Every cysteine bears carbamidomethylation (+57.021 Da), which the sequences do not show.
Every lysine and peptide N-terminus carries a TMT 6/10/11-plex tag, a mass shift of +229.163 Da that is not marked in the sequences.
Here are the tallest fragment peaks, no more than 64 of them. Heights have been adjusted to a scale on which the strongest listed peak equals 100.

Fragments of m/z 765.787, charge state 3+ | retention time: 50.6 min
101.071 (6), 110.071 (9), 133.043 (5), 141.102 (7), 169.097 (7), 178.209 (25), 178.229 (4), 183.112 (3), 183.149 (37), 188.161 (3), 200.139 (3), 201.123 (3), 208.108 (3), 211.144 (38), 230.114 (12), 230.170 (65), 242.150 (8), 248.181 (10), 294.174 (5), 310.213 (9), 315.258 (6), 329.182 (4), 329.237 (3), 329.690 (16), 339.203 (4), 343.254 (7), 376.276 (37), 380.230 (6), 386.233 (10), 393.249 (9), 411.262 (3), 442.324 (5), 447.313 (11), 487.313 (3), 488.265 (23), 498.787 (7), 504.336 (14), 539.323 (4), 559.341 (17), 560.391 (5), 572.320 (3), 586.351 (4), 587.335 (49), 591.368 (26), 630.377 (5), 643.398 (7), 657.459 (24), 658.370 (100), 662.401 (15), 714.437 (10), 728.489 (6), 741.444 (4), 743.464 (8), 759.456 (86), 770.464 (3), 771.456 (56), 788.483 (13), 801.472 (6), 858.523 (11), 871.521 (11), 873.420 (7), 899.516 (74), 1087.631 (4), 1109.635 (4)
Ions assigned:
376.276 → y1+
504.336 → y2+
591.368 → y3+
662.401 → y4+
759.456 → y5+
380.230 → y5++
858.523 → y6+
1087.631 → y8+
488.265 → b3+
587.335 → b4+
658.370 → b5+
771.456 → b6+
899.516 → b7+
487.313 → y2-NH3+
741.444 → y5-H2O+
559.341 → a4+
630.377 → a5+
743.464 → a6+
871.521 → a7+
141.102 → int PA-CO
169.097 → int PA
183.112 → int VT-H2O
183.149 → int PL-CO
201.123 → int VT
211.144 → int PL
230.114 → int TQ
242.150 → int LQ
310.213 → int PLV
329.182 → int VTQ
339.203 → int LQP
411.262 → int PLVT
101.071 → imm. Q
230.170 → whole tag
Candidates, best first:
  GSNVALQPLVTQVPASQK (0.99)
Modified residues: only the fixed ones | Molecular formula: C96[13C]8H177N25[15N]2O30 | Theoretical neutral mass: 2294.3364 Da | Explained intensity: 76% | Protein match: Nascent polypeptide-associated complex subunit alpha, muscle-specific form (Naca, P70670) | Location: 377-394 | Taxon: Mus musculus | Neutral mass: 2294.339 Da | Order taken from the database: G1-N3, P8-V10, T11-Q12

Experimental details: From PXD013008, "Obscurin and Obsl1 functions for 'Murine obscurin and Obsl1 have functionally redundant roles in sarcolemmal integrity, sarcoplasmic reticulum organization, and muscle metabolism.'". Sample source (organism): Mus musculus. Sample conditions: run type: fraction series; material: soleus muscle. Digestion protease: trypsin. MS/MS on LTQ Orbitrap Elite, fragmentation by HCD.